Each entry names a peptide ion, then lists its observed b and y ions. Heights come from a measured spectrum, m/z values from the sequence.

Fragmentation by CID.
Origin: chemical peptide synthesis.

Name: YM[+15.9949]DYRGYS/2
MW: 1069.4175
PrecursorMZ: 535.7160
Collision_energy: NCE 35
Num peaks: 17
269.113 18 y2
311.106 188 b2
326.135 5 y3
373.152 12 b5 2+
380.667 1 y6 2+
401.663 26 b6 2+
426.133 116 b3
454.184 78 y7 2+
482.236 80 y4
483.195 533 b7 2+
589.196 14 b4
645.299 167 y5
745.297 75 b5
760.326 999 y6
802.319 81 b6
907.361 93 y7
965.382 87 b7

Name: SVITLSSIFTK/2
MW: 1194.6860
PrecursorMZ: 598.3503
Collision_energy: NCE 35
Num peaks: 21
187.108 113 b2
248.160 172 y2
298.176 23 y5 2+
300.192 182 b3
341.692 24 y6 2+
395.229 537 y3
398.234 16 y7 2+
401.239 204 b4
448.758 81 y8 2+
505.300 548 y9 2+
508.313 235 y4
514.324 328 b5
595.345 2 y5
682.377 999 y6
688.388 70 b7
795.461 370 y7
801.472 153 b8
896.509 751 y8
948.540 225 b9
1009.593 759 y9
1049.588 162 b10

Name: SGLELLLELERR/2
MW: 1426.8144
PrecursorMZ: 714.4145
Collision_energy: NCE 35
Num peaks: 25
258.145 118 b3
331.220 896 y2
387.187 286 b4
408.240 33 y6 2+
460.263 59 y3
464.782 146 y7 2+
500.271 412 b5
521.324 999 y8 2+
573.347 584 y4
585.846 253 y9 2+
613.356 511 b6
627.359 25 b11 2+
642.388 321 y10 2+
670.898 100 y11 2+
702.389 168 y5
726.440 210 b7
815.473 227 y6
855.482 418 b8
928.557 121 y7
968.566 278 b9
1041.641 62 y8
1097.609 280 b10
1170.684 22 y9
1253.710 783 b11
1283.768 2 y10

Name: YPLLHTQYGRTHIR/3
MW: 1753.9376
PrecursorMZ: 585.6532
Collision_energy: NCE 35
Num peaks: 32
175.119 16 y1
213.135 2 y3 2+
261.123 76 b2
263.658 2 y4 2+
288.203 5 y2
341.709 8 y5 2+
363.203 3 b6 2+
370.220 14 y6 2+
374.207 81 b3
425.262 9 y3
427.232 8 b7 2+
451.751 22 y7 2+
487.292 97 b4
515.781 56 y8 2+
537.274 31 b9 2+
566.305 292 y9 2+
615.325 24 b10 2+
624.350 44 b5
634.834 999 y10 2+
682.411 50 y5
691.376 736 y11 2+
725.398 25 b6
734.378 23 b12 2+
739.432 67 y6
747.918 850 y12 2+
790.920 42 b13 2+
796.444 244 y13 2+
853.457 13 b7
902.495 2 y7
1016.520 3 b8
1073.542 4 b9
1131.602 1 y9

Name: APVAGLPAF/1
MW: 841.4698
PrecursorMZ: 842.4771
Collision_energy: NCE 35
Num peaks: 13
237.123 4 y2
268.166 39 b3
334.176 122 y3
339.203 32 b4
396.224 53 b5
447.260 29 y4
504.282 13 y5
509.308 999 b6
575.319 49 y6
606.361 35 b7
674.387 10 y7
677.398 161 b8
771.440 8 y8

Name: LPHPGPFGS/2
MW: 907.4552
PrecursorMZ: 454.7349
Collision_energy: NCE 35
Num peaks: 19
163.071 168 y2
211.144 52 b2
223.132 3 b4 2+
251.642 6 b5 2+
300.169 12 b6 2+
310.140 38 y3
348.203 859 b3
373.703 278 b7 2+
398.193 403 y8 2+
402.214 679 b8 2+
407.193 255 y4
464.214 36 y5
502.277 232 b5
561.267 999 y6
599.330 92 b6
698.326 81 y7
746.398 666 b7
795.378 199 y8
803.420 319 b8

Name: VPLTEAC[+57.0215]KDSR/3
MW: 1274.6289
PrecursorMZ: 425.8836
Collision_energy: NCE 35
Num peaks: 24
175.119 7 y1
189.093 4 y3 2+
197.128 68 b2
253.140 2 y4 2+
262.151 164 y2
310.213 17 b3
368.674 49 y6 2+
377.178 13 y3
411.260 11 b4
433.195 14 y7 2+
450.236 3 b8 2+
483.719 142 y8 2+
505.273 13 y4
507.750 237 b9 2+
540.261 557 y9 2+
540.303 557 b5
551.266 3 b10 2+
588.788 999 y10 2+
611.340 2 b6
665.304 3 y5
736.341 5 y6
771.371 7 b7
865.383 2 y7
899.466 1 b8

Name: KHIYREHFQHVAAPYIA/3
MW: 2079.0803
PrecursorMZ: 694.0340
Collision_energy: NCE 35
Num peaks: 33
203.139 5 y2
266.161 17 b2
366.202 3 y3
379.245 2 b3
414.230 2 b6 2+
421.232 89 y8 2+
463.255 42 y4
482.759 5 b7 2+
485.261 2 y9 2+
534.292 15 y5
542.309 2 b4
556.293 9 b8 2+
558.795 4 y10 2+
605.329 29 y6
620.323 20 b9 2+
698.410 1 b5
704.398 3 y7
738.386 33 b11 2+
773.905 64 b12 2+
809.423 339 b13 2+
827.452 3 b6
841.457 3 y8
851.428 6 y14 2+
857.950 24 b14 2+
907.970 13 y15 2+
939.482 999 b15 2+
964.511 1 b7
969.515 2 y9
976.500 97 y16 2+
996.024 45 b16 2+
1111.580 3 b8
1116.584 1 y10
1253.643 1 y11

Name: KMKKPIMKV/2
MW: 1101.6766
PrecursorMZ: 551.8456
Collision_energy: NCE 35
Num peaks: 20
246.181 62 y2
260.143 87 b2
294.183 4 y5 2+
307.196 4 b5 2+
363.738 7 b6 2+
377.222 42 y3
388.238 54 b3
429.259 65 b7 2+
487.798 217 y8 2+
490.306 9 y4
493.306 999 b8 2+
516.333 219 b4
587.359 102 y5
613.385 12 b5
715.453 74 y6
726.469 114 b6
843.548 172 y7
857.510 199 b7
974.589 139 y8
985.605 2 b8

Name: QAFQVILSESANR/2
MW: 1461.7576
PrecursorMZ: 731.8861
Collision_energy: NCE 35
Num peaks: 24
289.162 50 y2
332.156 5 y6 2+
347.171 119 b3
360.199 93 y3
445.241 5 y8 2+
447.231 327 y4
475.230 126 b4
574.298 144 b5
576.274 315 y5
632.338 43 y11 2+
663.306 999 y6
687.382 196 b6
776.390 867 y7
800.466 213 b7
887.499 98 b8
889.474 919 y8
988.542 318 y9
1016.541 74 b9
1103.573 45 b10
1116.601 175 y10
1174.610 19 b11
1263.669 144 y11
1288.653 23 b12
1334.706 18 y12

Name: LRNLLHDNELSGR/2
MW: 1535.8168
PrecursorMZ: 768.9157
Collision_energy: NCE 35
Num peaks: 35
232.140 6 y2
270.192 27 b2
319.172 20 y3
338.175 3 y6 2+
374.235 5 b6 2+
384.235 31 b3
395.688 11 y7 2+
431.748 11 b7 2+
432.257 148 y4
464.218 20 y8 2+
488.770 8 b8 2+
497.319 33 b4
520.760 14 y9 2+
553.291 78 b9 2+
561.299 27 y5
577.302 13 y10 2+
609.833 43 b10 2+
610.404 140 b5
634.323 37 y11 2+
653.349 27 b11 2+
675.342 999 y6
681.860 13 b12 2+
712.374 47 y12 2+
747.462 169 b6
790.369 143 y7
862.489 932 b7
927.428 146 y8
976.532 36 b8
1040.512 89 y9
1105.575 136 b9
1153.596 51 y10
1218.659 35 b10
1267.639 114 y11
1305.691 7 b11
1362.712 43 b12

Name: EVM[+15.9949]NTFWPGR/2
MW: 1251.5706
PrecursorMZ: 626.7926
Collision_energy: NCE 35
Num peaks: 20
229.118 4 b2
232.140 18 y2
329.193 999 y3
376.154 9 b3
382.198 2 y6 2+
439.219 1 y7 2+
490.197 7 b4
512.737 93 y8 2+
515.273 426 y4
562.271 8 y9 2+
591.244 63 b5
662.341 185 y5
738.313 76 b6
763.389 28 y6
877.432 48 y7
924.392 237 b7
1021.445 8 b8
1024.467 27 y8
1078.466 7 b9
1123.535 1 y9

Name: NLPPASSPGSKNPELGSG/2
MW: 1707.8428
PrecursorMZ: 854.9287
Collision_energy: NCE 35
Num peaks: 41
325.187 5 b3
333.177 5 y4
422.240 6 b4
444.725 1 y9 2+
462.219 1 y5
473.235 1 y10 2+
493.277 6 b5
521.762 2 y11 2+
559.272 21 y6
565.278 5 y12 2+
580.309 18 b6
624.323 4 b13 2+
644.312 4 y14 2+
667.341 36 b7
673.315 11 y7
688.844 12 b14 2+
692.839 5 y15 2+
741.365 999 y16 2+
745.386 64 b15 2+
764.394 9 b8
773.897 24 b16 2+
797.907 22 y17 2+
801.410 15 y8
817.413 41 b17 2+
821.415 7 b9
888.442 1 y9
908.447 5 b10
945.464 3 y10
1036.542 6 b11
1042.516 53 y11
1129.548 22 y12
1150.585 18 b12
1216.580 9 y13
1247.638 1 b13
1287.618 3 y14
1376.680 10 b14
1384.670 12 y15
1481.723 14 y16
1489.765 2 b15
1546.786 1 b16
1594.807 1 y17

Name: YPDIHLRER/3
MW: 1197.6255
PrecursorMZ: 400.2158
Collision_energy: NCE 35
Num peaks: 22
175.119 13 y1
230.635 3 y3 2+
261.123 25 b2
287.177 11 y4 2+
304.162 2 y2
313.650 18 b5 2+
355.706 21 y5 2+
370.192 3 b6 2+
376.150 15 b3
412.248 70 y6 2+
448.243 1 b7 2+
460.263 15 y3
469.762 351 y7 2+
489.234 3 b4
512.764 5 b8 2+
518.288 999 y8 2+
573.347 1 y4
626.293 2 b5
710.406 1 y5
739.377 1 b6
823.490 1 y6
895.478 1 b7